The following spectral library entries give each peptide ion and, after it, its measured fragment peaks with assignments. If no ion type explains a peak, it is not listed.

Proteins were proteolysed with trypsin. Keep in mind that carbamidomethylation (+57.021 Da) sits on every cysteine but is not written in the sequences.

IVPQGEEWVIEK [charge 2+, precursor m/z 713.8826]
102.055[0.014] Imm-E
129.102[0.075] y1-H2O
130.086[0.067] y1-NH3
147.112[0.167] y1
185.164[0.360] a2
198.123[0.106] PQ-CO internal
213.159[0.101] b2
226.118[0.345] PQ internal
243.134[0.013] IE internal
258.144[0.126] y2-H2O
276.155[0.184] y2
283.139[0.041] PQG internal
389.238[0.155] y3
412.182[0.102] PQGE internal
488.307[0.092] y4
502.192[0.029] GEEW internal
541.223[0.075] PQGEE internal
550.274[0.088] y9-H2O^2
559.279[0.043] y9^2
599.292[0.233] y10-NH3^2
607.804[1.000] y10^2
657.335[0.016] y11^2
674.384[0.084] y5
727.300[0.128] PQGEEW internal
803.426[0.076] y6
932.468[0.040] y7
939.453[0.076] b8
989.491[0.539] y8
1099.533[0.030] y9-H2O
1100.521[0.109] y9-NH3
1117.550[0.141] y9
1196.598[0.014] y10-H2O
1214.602[0.348] y10
Estimated confidence: 99%

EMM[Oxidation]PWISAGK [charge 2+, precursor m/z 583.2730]
129.102[0.202] y1-H2O
130.086[0.097] y1-NH3
147.113[0.126] y1
186.123[0.082] y2-H2O
204.134[0.254] y2
233.095[0.224] a2
243.079[0.095] b2-H2O
256.144[0.233] PW-CO internal
261.089[0.126] b2
275.171[0.148] y3
284.139[0.404] PW internal
344.126[0.081] b3-CH4SO
344.193[0.026] y4-H2O
362.202[0.581] y4
379.714[0.136] y7^2
390.114[0.418] b3-H2O
397.222[0.142] PWI internal
408.126[0.086] b3
421.232[0.124] y8-CH4SO^2
431.173[0.037] M[Oxidation]PW internal
453.230[0.029] y8^2
475.286[0.394] y5
484.253[0.037] PWIS internal
551.270[0.030] precursor-CH4SO^2
551.773[0.035] precursor-CH4SO^2 iso1
555.291[0.040] PWISA internal
612.309[0.030] PWISAG internal
661.363[0.189] y6
758.418[1.000] y7
841.455[0.067] y8-CH4SO
905.447[0.092] y8
Estimated confidence: 99%

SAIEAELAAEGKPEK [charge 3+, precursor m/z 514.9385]
102.055[0.098] Imm-E
129.102[0.808] y1-H2O
130.086[0.117] y1-NH3
131.081[1.000] a2
147.113[0.339] y1
159.076[0.465] b2
187.107[0.091] y3^2
258.145[0.098] y2-H2O
312.119[0.105] EAE-H2O internal
314.170[0.352] AIE internal
330.129[0.202] EAE internal
355.198[0.079] y3-H2O
373.208[0.744] y3
379.704[0.064] y7^2
385.208[0.097] AIEA internal
415.220[0.113] y8^2
443.212[0.083] IEAE internal
471.766[0.073] y9^2
558.325[0.321] y5
571.805[0.189] y11^2
627.321[0.112] y12-H2O^2
636.327[0.225] y12^2
687.364[0.480] y6
758.403[0.692] y7
829.442[0.899] y8
942.521[0.359] y9
1071.574[0.066] y10
1142.602[0.177] y11
Estimated confidence: 99%

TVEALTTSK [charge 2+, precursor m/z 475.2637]
129.102[0.124] y1-H2O
130.086[0.030] y1-NH3
147.112[0.057] y1
161.092[0.057] TS-CO internal
171.077[0.034] TS-H2O internal
173.128[1.000] a2
187.144[0.027] LT-CO internal
189.087[0.074] TS internal
197.128[0.018] LT-H2O internal
201.087[0.032] EA internal
201.123[0.213] b2
215.139[0.088] LT internal
234.145[0.073] y2
302.171[0.036] a3
314.170[0.022] EAL internal
330.166[0.034] b3
335.192[0.117] y3
415.218[0.020] EALT internal
436.240[0.122] y4
549.323[0.062] y5
620.360[0.141] y6
731.391[0.101] y7-H2O
749.403[0.431] y7
Estimated confidence: 99%

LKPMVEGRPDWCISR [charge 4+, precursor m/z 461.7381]
102.055[0.095] Imm-E
133.043[0.148] Imm-C(cam)
158.092[0.129] y1-NH3
159.091[0.383] Imm-W
175.119[0.467] y1
201.105[0.316] PM-CO internal
201.122[0.117] IS internal
229.101[0.358] PM internal
242.186[0.155] b2
245.126[0.153] y2-NH3
262.151[0.593] y2
328.168[0.088] PMV internal
343.172[0.093] EGR internal
375.234[0.637] y3
426.209[0.134] GRPD internal
453.252[0.107] b4-NH3
535.265[0.353] y4
573.776[0.754] y9^2
629.292[0.287] y10-H2O^2
638.297[1.000] y10^2
679.316[0.185] y11-NH3^2
687.831[0.508] y11^2
721.342[0.326] y5
753.349[0.315] y12^2
801.878[0.189] y13^2
933.424[0.192] y7
Estimated confidence: 99%

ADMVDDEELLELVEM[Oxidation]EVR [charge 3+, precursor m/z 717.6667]
104.053[0.396] Imm-M
159.076[0.108] a2
175.119[0.438] y1
187.071[0.147] b2
274.186[0.346] y2
318.111[0.360] b3
403.230[0.104] y3
486.267[0.260] y4-CH4SO
489.145[0.151] DDEE internal
550.265[0.339] y4
615.308[0.525] y5-CH4SO
679.306[1.000] y5
714.378[0.633] y6-CH4SO
778.374[0.834] y6
827.458[0.410] y7-CH4SO
891.462[0.562] y7
905.314[0.337] b8
956.500[0.372] y8-CH4SO
1018.402[0.278] b9
1020.503[0.696] y8
1133.580[0.249] y9
Estimated confidence: 99%